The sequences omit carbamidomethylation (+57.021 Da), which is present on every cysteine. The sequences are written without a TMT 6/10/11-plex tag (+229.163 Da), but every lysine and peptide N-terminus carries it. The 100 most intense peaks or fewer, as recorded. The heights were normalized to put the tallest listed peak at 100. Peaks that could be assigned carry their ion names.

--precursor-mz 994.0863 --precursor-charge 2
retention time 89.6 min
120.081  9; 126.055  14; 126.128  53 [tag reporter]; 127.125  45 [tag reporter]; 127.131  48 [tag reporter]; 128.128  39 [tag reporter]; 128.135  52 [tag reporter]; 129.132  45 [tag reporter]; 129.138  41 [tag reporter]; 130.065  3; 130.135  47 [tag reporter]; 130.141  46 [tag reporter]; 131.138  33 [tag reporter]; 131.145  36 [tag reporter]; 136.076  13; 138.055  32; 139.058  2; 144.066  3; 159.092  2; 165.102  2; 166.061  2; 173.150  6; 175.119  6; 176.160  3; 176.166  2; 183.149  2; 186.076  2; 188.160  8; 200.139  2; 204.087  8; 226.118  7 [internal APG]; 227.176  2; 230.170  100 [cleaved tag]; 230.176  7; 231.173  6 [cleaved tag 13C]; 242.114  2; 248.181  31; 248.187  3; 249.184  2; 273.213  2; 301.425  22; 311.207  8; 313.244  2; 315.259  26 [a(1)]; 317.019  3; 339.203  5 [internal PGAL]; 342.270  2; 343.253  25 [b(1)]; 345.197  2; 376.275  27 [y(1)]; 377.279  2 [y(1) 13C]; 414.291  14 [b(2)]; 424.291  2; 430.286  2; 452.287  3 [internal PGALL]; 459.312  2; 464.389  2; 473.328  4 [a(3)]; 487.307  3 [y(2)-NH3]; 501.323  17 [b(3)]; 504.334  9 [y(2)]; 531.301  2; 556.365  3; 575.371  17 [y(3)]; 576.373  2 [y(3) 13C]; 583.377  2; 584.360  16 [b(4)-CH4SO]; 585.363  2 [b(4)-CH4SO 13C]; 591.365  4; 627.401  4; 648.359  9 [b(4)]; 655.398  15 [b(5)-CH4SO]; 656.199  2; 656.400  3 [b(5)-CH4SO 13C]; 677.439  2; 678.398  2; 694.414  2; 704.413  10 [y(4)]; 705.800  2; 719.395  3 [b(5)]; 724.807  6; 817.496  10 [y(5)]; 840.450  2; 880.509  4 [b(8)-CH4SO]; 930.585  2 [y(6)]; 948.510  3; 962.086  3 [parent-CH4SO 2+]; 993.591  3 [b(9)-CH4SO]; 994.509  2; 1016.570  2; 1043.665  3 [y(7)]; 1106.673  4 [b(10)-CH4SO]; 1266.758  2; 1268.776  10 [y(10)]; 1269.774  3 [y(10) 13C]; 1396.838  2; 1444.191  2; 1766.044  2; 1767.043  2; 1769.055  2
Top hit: IASM[+15.9949]APGALLLEAQK (confidence 99%)
Mods: oxidation on M4
Molecular formula: C83[13C]8H157N19[15N]2O25S
Theoretical neutral mass: 1986.1589 Da
Cleavages seen: 12 of 14
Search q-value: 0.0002
Species: Mus musculus

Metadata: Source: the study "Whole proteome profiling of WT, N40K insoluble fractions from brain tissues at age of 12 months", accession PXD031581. Sample: Mus musculus. Conditions of this sample: run type: fraction series; material: hippocampus; time: 12 months of age; extract: RIPA-insoluble fraction (8 M urea, 2% SDS); tmt mix: wild type and N40K transgenic; fraction: 30. Cleavage enzyme: trypsin. Measured on Q Exactive HF (HCD).